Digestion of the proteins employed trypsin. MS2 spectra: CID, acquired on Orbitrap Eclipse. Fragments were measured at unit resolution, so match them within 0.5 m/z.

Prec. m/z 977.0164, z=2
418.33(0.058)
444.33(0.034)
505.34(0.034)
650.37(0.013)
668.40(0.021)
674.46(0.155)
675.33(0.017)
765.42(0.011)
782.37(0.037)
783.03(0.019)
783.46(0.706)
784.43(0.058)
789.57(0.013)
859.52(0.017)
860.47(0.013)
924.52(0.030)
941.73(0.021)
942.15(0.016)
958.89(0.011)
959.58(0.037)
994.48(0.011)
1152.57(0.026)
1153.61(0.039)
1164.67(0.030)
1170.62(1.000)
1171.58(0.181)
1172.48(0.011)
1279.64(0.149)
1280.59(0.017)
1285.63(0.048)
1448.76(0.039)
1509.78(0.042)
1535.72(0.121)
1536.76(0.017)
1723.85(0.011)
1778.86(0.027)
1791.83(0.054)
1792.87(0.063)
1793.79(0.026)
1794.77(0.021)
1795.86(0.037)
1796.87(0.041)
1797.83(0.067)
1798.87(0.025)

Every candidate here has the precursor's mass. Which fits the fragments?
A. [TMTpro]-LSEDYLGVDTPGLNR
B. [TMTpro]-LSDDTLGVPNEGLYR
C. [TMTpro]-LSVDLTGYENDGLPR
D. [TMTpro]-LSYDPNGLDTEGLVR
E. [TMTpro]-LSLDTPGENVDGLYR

[TMTpro]-LSYDPNGLDTEGLVR, option D.

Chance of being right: 99%
Interpreted peaks:
418.33: b(1)
444.33: y(4)
505.34: b(2)
650.37: b(3)-H2O
668.40: b(3)
674.46: y(6)
675.33: y(6) isotope
765.42: b(4)-H2O
783.46: b(4)
784.43: b(4) isotope
959.58: y(9)
1152.57: y(11)-H2O
1153.61: y(11)-NH3
1164.67: b(8)
1170.62: y(11)
1171.58: y(11) isotope
1279.64: b(9)
1280.59: b(9) isotope
1285.63: y(12)
1448.76: y(13)
1509.78: b(11)
1535.72: y(14)
1536.76: y(14) isotope
1778.86: b(14)